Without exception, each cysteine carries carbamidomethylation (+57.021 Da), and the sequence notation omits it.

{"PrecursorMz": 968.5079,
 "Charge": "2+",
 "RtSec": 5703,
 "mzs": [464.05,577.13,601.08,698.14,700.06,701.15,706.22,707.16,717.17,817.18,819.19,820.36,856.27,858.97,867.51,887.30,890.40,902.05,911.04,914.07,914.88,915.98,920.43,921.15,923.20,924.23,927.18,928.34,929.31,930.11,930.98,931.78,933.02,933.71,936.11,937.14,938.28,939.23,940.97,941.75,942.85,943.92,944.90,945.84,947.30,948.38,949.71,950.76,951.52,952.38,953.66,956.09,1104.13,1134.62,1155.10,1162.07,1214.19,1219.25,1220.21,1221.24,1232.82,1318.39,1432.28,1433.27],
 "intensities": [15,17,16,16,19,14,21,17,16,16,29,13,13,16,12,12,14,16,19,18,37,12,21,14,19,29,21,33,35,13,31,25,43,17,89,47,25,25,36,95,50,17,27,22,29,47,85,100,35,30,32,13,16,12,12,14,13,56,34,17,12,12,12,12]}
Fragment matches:
464.05	y4
577.13	y5
706.22	y6
819.19	y7
1219.25	y11
1318.39	y12
717.17	b7
947.30	b9
601.08	b6-NH3
700.06	b7-NH3
929.31	b9-H2O
820.36	y7+i
1220.21	y11+i
Best candidate: GFVEANVDDGLLEIFGLK
Chance of being right: 99%
Modifications: none
Precursor mass error: +1.2 ppm
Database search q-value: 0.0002
Precursor neutral mass: 1935.001 Da
Order not shown by the fragments: G1-N6, G10-L11, F15-K18

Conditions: Digested with trypsin. These are CID spectra. Low-resolution MS/MS; allow 0.5 m/z on fragment masses.